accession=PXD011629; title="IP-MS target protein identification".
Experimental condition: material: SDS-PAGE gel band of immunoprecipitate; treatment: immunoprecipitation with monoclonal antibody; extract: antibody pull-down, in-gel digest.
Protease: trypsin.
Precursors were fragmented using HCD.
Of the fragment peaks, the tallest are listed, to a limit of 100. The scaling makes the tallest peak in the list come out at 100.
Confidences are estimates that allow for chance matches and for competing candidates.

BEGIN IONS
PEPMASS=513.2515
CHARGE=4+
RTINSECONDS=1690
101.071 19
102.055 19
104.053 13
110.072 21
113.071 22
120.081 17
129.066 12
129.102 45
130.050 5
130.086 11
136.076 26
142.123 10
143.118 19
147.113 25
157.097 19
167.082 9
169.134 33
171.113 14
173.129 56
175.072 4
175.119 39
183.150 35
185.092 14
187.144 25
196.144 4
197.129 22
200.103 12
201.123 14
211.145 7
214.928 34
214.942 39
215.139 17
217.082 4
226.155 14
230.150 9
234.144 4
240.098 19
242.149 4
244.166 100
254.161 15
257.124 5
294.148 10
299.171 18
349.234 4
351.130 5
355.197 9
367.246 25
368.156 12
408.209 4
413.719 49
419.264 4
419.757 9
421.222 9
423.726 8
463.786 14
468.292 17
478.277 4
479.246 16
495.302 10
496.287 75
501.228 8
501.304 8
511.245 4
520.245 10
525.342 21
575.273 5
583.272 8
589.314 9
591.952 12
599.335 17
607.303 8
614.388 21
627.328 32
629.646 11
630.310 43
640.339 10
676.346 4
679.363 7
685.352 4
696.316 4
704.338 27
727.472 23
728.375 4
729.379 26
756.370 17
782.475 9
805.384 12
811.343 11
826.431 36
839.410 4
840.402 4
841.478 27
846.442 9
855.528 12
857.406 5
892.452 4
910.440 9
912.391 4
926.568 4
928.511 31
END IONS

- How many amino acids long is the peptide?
  Peptide length = 16 residues.

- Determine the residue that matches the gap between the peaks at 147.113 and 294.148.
  A difference of 147.035 is observed; it matches methionine (M) with oxidation, residue mass 147.035.

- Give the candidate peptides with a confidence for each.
  RPLEMEQQQAYRPEM[Oxidation]K, 0.99

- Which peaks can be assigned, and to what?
  101.071: immonium Q | 102.055: immonium E | 104.053: immonium M | 129.102: y1-H2O | 130.086: y1-NH3 | 136.076: immonium Y | 147.113: y1 | 175.119: b3-H2O(2+) | 230.150: y2-CH4SO | 254.161: b2 | 294.148: y2 | 349.234: b3-H2O | 367.246: b3 | 468.292: a4 | 478.277: b4-H2O | 496.287: b4 | 511.245: y8-NH3(2+) | 520.245: y4 | 575.273: y9-NH3(2+) | 599.335: a5 | 627.328: b5 | 676.346: y5 | 728.375: a6 | 756.370: b6 | 839.410: y6 | 846.442: y7-CH4SO | 910.440: y7
Likely interfering peptide: VAQILKEPK/2 at m/z 513.32, with 171.113: b2 | 244.166: y2 | 299.171: b3 | 501.304: y4 | 525.342: b5 | 614.388: y5 | 727.472: y6 | 782.475: b7 | 855.528: y7 | 926.568: y8